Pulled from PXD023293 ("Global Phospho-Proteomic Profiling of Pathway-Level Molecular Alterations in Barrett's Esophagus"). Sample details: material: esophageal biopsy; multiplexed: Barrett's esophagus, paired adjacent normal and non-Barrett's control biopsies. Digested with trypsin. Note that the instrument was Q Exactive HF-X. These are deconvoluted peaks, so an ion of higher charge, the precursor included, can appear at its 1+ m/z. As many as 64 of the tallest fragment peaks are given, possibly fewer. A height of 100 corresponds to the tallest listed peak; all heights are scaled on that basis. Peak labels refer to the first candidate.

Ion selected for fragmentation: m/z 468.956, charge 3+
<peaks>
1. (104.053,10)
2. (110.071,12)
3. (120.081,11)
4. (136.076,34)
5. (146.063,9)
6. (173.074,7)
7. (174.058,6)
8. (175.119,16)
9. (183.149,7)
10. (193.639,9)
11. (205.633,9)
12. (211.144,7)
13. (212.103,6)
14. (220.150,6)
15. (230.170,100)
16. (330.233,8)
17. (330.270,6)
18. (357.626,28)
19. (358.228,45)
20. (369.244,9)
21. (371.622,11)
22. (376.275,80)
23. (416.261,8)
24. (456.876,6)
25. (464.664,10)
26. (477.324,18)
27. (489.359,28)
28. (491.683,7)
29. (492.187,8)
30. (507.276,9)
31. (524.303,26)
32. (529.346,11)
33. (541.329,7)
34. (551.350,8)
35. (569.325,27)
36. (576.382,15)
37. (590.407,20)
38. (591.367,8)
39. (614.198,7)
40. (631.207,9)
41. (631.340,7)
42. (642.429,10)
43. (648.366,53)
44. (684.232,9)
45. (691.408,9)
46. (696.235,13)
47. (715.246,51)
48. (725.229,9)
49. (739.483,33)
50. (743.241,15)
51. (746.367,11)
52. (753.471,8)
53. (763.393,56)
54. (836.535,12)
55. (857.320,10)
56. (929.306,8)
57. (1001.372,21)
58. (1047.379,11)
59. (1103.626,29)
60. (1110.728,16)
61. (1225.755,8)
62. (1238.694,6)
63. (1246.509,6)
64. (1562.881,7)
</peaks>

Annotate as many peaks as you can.
y1 +R (175.119), y3 +LQ (416.261), y4 +I (529.346), y5 +L (642.429), y6 +P (739.483), y7 +P (836.535), b1 +[+229.1629]-Q (358.228), b3 +PN (569.325), b4-18 (648.366), a1 (330.233), a3 (541.329), cleaved tag (230.170)

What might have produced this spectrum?
[+229.1629]-QPNPPLILQR 99%

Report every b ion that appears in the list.
b1 and b3.